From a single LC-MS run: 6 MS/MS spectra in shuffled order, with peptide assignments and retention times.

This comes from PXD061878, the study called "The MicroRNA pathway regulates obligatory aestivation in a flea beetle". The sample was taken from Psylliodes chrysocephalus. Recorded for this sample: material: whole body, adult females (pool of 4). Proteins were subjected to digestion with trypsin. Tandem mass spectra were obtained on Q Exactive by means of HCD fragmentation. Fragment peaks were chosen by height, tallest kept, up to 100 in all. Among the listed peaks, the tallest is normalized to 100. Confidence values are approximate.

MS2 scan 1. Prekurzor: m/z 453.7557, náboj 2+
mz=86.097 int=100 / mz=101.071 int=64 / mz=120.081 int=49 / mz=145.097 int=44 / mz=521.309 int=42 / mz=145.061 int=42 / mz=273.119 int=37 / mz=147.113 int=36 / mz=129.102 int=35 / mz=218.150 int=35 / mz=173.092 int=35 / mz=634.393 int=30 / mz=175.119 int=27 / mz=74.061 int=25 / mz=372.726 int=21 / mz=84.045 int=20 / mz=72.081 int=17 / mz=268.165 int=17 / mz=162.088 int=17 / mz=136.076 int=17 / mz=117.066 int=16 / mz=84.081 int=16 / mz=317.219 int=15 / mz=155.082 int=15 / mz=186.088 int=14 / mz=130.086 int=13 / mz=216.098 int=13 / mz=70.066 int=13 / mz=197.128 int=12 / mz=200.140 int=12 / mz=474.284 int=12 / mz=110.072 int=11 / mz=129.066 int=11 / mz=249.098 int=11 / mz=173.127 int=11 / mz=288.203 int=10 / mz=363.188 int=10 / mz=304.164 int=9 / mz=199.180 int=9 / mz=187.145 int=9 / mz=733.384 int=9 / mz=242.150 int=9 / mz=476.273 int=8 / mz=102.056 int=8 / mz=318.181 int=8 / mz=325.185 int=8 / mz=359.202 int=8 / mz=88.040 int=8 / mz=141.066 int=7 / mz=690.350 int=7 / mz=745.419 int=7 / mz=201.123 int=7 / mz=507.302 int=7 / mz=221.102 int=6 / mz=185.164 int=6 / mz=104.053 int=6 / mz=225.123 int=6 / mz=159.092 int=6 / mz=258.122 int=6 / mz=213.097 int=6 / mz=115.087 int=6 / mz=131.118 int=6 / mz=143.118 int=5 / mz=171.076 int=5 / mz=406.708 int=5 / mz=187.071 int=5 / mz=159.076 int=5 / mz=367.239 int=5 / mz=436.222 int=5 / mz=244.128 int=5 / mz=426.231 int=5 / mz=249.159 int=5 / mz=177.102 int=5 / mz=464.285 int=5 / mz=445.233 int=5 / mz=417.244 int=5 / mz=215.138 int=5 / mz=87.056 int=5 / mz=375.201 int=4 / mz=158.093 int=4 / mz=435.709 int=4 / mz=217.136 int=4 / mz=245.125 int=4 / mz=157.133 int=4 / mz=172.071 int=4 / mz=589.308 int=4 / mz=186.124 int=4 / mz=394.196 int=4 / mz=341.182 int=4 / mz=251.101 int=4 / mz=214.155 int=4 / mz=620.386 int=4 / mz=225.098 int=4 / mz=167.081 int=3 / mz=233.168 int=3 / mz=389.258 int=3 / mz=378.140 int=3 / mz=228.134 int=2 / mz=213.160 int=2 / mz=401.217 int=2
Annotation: 147.11 y1 +K | 218.15 y2 +A | 317.22 y3 +V | 464.29 y4 +F | 521.31 y5 +G | 634.39 y6 +L | 145.06 b2 +SG | 273.12 b3 +Q | 129.10 y1-H2O | 130.09 y1-NH3 | 200.14 y2-H2O | 201.12 y2-NH3 | 745.42 y7-NH3 | 117.07 a2 | 245.13 a3 | 304.16 int. GFV | 318.18 int. LGF | 375.20 int. GFVA | 72.08 imm. V | 84.05 imm. Q-NH3 | 84.08 imm. K-NH3 | 86.10 imm. L/I | 101.07 imm. Q | 120.08 imm. F
Hits:
#1 SGQLGFVAK (prob. 0.99)
Eluted at 24.2 min

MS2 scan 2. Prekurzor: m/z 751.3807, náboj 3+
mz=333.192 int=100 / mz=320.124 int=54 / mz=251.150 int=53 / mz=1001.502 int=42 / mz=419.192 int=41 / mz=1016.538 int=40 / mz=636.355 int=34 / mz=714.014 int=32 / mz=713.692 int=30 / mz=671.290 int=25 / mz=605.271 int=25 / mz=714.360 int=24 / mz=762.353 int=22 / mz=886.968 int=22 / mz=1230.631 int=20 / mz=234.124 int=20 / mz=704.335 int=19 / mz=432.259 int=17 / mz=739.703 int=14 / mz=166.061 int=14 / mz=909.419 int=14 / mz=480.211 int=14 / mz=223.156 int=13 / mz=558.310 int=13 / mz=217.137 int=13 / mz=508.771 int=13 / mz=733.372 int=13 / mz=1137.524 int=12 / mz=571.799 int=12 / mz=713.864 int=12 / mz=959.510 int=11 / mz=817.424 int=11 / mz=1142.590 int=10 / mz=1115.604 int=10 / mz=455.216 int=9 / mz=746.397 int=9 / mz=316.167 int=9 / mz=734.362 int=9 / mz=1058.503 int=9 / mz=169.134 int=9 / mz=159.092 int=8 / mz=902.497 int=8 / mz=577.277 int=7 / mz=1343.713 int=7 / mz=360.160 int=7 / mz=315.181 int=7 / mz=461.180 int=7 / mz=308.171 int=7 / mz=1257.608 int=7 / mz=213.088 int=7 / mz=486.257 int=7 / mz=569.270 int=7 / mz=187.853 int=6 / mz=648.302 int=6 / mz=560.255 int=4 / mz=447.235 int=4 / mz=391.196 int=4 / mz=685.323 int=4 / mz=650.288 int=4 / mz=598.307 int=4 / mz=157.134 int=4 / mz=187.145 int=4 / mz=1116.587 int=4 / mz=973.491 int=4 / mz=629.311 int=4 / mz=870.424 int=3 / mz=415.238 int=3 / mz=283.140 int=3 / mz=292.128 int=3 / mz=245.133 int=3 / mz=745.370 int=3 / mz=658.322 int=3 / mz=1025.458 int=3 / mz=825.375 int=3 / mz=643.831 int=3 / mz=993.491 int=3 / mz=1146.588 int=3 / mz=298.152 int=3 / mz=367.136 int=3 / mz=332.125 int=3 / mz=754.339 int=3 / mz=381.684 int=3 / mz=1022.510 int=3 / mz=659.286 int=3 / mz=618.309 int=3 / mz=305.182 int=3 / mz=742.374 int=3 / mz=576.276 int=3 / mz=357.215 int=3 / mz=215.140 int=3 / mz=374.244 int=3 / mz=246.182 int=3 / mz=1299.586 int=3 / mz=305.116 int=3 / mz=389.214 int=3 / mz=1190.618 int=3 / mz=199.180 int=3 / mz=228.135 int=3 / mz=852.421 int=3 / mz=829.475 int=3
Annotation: 246.18 y2 +VK | 374.24 y3 +Q | 245.13 y4++ +D | 618.31 y5 +E | 746.40 y6 +K | 902.50 y8 +GV | 959.51 y9 +G | 1016.54 y10 +G | 508.77 y10++ | 1115.60 y11 +V | 558.31 y11++ | 1230.63 y12 +D | 1343.71 y13 +L | 886.97 y17++ | 1001.50 y20++ +GGD | 251.15 b2 +LH | 308.17 b3 +G | 480.21 b5 +GD | 577.28 b6 +P | 648.30 b7 +A | 762.35 b8 +N | 381.68 b8++ | 909.42 b9 +F | 455.22 b9++ | 1022.51 b10 +L | 1137.52 b11 +D | 569.27 b11++ | 704.34 b15++ | 357.22 y3-NH3 | 560.26 b11-H2O++ | 223.16 a2 | 734.36 a8 | 745.37 parent-H2O+++ | 283.14 int. PAN | 367.14 int. HGGD | 658.32 int. PANFLD
Hits:
#1 LHGGDPANFLDVGGGVKEDQVK (prob. 0.99)
Eluted at 36.5 min

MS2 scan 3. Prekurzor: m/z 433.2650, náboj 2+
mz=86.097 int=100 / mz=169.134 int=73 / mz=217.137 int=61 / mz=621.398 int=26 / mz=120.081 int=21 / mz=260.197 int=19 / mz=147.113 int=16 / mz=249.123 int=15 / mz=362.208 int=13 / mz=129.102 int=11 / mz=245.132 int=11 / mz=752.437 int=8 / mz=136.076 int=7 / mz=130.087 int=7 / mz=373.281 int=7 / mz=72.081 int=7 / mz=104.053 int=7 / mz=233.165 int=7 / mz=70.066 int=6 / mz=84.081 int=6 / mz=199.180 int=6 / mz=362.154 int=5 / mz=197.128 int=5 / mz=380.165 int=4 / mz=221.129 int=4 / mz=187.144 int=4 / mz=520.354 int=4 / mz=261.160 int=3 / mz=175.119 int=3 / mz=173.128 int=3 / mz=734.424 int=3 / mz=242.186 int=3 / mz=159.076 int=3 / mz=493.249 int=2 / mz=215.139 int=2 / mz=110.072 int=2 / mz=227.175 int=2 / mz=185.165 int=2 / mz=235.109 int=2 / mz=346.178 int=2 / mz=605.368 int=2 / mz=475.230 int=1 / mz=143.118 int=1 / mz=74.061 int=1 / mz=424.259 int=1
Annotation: 147.11 y1 +K | 260.20 y2 +L | 373.28 y3 +I | 520.35 y4 +F | 621.40 y5 +T | 752.44 y6 +M | 245.13 b2 +LM | 346.18 b3 +T | 493.25 b4 +F | 129.10 y1-H2O | 130.09 y1-NH3 | 242.19 y2-H2O | 734.42 y6-H2O | 217.14 a2 | 424.26 parent-H2O++ | 199.18 int. IL-CO | 221.13 int. TF-CO | 227.18 int. IL | 233.17 int. FI-CO | 249.12 int. TF | 261.16 int. FI | 362.15 int. MTF-H2O | 362.21 int. TFI | 380.17 int. MTF | 74.06 imm. T | 84.08 imm. K-NH3 | 86.10 imm. L/I | 104.05 imm. M | 120.08 imm. F
Hits:
#1 LMTFILK (prob. 0.99)
Eluted at 49.1 min

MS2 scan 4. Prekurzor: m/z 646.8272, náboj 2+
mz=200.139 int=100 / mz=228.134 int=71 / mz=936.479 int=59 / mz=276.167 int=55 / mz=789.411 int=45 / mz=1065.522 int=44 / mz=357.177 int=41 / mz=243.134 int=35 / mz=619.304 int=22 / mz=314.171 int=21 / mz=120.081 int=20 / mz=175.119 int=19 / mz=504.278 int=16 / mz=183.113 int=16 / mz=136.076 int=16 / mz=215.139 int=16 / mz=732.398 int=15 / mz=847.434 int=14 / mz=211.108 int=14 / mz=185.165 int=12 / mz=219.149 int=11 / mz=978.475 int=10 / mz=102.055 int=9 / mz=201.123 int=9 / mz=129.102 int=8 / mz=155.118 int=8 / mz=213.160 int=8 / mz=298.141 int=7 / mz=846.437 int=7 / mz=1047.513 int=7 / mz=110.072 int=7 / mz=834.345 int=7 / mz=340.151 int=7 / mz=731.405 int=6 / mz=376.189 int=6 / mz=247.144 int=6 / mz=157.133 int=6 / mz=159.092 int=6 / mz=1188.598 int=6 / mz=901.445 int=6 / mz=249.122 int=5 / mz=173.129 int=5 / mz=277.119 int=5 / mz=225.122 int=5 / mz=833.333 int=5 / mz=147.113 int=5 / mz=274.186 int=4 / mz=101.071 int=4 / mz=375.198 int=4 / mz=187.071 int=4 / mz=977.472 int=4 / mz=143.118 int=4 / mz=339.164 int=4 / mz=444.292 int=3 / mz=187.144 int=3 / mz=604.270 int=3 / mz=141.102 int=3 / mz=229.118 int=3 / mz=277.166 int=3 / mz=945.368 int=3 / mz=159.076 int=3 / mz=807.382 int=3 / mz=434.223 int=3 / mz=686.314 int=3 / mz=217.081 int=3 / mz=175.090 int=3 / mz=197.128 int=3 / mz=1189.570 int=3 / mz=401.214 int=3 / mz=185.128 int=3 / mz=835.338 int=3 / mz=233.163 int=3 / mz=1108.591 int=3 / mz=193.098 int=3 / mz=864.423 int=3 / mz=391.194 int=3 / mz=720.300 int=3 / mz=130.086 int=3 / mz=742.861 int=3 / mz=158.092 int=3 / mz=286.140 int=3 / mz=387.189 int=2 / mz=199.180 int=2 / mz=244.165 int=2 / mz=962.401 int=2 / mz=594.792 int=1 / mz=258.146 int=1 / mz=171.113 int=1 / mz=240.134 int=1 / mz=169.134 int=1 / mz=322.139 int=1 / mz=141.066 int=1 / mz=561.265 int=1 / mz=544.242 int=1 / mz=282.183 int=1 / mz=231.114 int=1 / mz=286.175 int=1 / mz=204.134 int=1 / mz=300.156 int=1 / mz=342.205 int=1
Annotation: 175.12 y1 +R | 276.17 y2 +T | 391.19 y3 +D | 504.28 y4 +L | 619.30 y5 +D | 789.41 y7 +GI | 936.48 y8 +F | 1065.52 y9 +E | 228.13 b2 +NL | 357.18 b3 +E | 561.27 b5 +FG | 158.09 y1-NH3 | 1047.51 y9-H2O | 211.11 b2-NH3 | 339.16 b3-H2O | 340.15 b3-NH3 | 544.24 b5-NH3 | 200.14 a2 | 143.12 int. GI-CO | 171.11 int. GI | 201.12 int. ID-CO | 215.14 int. LE-CO | 217.08 int. DT | 225.12 int. LE-H2O | 229.12 int. ID | 243.13 int. LE | 249.12 int. EF-CO | 277.12 int. EF | 286.14 int. GID | 342.21 int. IDL | 102.06 imm. E | 120.08 imm. F
Hits:
#1 NLEFGIDLDTR (prob. 0.99)
Eluted at 59.1 min

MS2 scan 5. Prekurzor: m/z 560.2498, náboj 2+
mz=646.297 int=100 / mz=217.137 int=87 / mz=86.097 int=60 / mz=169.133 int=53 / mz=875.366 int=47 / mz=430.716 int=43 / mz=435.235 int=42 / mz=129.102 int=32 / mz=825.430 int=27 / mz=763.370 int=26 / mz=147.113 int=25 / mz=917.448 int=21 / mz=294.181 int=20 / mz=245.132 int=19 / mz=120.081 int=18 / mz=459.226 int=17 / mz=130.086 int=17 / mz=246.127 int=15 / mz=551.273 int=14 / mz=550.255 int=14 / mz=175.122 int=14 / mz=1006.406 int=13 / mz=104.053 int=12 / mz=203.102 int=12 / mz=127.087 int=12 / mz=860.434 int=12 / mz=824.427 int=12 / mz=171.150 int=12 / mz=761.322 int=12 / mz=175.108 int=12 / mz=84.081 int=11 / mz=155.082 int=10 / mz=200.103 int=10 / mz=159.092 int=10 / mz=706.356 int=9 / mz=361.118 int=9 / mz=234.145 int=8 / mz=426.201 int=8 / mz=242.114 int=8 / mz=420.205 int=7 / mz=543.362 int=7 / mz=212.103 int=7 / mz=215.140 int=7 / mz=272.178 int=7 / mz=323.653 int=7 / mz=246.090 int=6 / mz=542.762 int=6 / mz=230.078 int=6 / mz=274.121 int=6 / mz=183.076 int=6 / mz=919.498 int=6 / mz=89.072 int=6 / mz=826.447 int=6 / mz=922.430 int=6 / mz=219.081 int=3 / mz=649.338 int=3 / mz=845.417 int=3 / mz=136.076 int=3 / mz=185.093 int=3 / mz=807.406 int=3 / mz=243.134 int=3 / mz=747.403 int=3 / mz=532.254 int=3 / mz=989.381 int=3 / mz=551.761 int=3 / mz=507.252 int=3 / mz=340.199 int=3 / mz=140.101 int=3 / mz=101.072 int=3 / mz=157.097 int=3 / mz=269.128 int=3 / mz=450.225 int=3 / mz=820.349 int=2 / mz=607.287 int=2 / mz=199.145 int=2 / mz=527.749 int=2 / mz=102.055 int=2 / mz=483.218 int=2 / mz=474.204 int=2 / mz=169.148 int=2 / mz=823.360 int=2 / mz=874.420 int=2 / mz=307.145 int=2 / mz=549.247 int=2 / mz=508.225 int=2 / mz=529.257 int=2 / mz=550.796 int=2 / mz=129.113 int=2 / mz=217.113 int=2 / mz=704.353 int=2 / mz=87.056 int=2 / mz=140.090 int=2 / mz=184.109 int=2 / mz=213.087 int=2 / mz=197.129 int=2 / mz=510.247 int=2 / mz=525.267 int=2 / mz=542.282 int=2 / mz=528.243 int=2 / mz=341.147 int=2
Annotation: 175.12 y1 +R | 420.21 y3 +NM | 549.25 y4 +E | 646.30 y5 +P | 323.65 y5++ | 761.32 y6 +D | 875.37 y7 +N | 1006.41 y8 +M | 245.13 b2 +IM | 474.20 b4 +ND | 989.38 y8-NH3 | 217.14 a2 | 341.15 int. PEN | 361.12 int. MND | 86.10 imm. L/I | 87.06 imm. N | 102.06 imm. E | 104.05 imm. M | 129.11 imm. R
Hits:
#1 IMNDPENMR (prob. 0.99)
Apparently also in the isolation window: TTGPGGVDPYR (2+, m/z 560.28): 203.10 b2 | 435.24 y3 | 706.36 y6 | 763.37 y7 | 917.45 y9
Eluted at 20.3 min

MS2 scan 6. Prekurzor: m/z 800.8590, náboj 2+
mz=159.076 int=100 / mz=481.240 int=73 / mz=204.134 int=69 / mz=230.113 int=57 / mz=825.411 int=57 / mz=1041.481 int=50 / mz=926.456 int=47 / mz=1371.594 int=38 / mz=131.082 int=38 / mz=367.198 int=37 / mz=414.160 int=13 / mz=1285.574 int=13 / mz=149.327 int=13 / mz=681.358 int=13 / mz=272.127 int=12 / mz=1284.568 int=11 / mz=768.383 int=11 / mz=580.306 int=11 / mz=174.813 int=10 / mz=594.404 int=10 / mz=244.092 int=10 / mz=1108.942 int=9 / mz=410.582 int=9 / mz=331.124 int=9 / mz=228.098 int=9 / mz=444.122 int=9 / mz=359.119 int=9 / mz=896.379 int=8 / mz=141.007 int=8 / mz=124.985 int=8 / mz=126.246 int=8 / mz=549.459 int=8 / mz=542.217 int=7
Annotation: 204.13 y2 +GK | 367.20 y3 +Y | 481.24 y4 +N | 580.31 y5 +V | 681.36 y6 +T | 768.38 y7 +S | 825.41 y8 +G | 926.46 y9 +T | 1041.48 y10 +D | 1284.57 y12 +DQ | 1371.59 y13 +S | 159.08 b2 +SA | 230.11 b3 +A | 414.16 b5-H2O | 542.22 b6-H2O | 131.08 a2 | 244.09 int. DQ | 331.12 int. SDQ | 359.12 int. DQD | 1285.57 y12 isotope
Hits:
#1 SAASDQDTGSTVNYGK (prob. 0.99)
Eluted at 15.6 min